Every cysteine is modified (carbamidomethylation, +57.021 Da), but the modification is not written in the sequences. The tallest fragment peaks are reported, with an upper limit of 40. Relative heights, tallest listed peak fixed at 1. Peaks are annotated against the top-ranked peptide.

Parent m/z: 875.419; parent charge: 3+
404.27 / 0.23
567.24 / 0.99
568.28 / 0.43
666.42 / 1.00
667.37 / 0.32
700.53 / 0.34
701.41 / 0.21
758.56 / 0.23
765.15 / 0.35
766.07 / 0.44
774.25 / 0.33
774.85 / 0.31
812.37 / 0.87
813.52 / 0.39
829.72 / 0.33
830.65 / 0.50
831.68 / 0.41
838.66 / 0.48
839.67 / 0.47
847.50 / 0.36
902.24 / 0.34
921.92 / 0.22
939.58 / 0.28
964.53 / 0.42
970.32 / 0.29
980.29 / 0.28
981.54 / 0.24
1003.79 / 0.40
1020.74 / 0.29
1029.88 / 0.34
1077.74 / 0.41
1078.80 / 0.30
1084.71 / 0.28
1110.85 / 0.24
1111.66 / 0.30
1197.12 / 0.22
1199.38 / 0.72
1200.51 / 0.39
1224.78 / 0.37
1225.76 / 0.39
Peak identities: y(4) 404.27, y(5) 567.24, y(5) isotope 568.28, y(6) 666.42, y(6) isotope 667.37, y(14)++ 774.25, b(18)-NH3++ or b(18)-H2O++ 921.92, b(10) 964.53, b(19)++ 980.29, b(20)-H2O++ 1020.74, b(20)++ 1029.88, b(11) 1077.74, b(11) isotope 1078.80, y(20)++ or y(10) 1084.71, b(21)++ 1110.85, y(11) or y(23)++ 1199.38, b(12) 1224.78, b(24)++ 1225.76
Hits:
1) VQAGTTHGVLLFNSN(+0.98)GM(+15.99)DVVYGGDR (favoured)
2) VQAGTTHGVLLFN(+0.98)SNGM(+15.99)DVVYGGDR (outside chance)

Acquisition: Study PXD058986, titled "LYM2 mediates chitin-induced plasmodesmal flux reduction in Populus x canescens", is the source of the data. Species: Populus tremula x Populus alba. Experimental condition: strain: INRA 717-1B4; material: leaf; extract: chitin bead affinity pull-down, SDS-PAGE gel slice in-gel tryptic digest. Proteins were proteolysed with trypsin. The measurements were made on LTQ Orbitrap Velos. Low-resolution MS/MS; allow 0.5 m/z on fragment masses.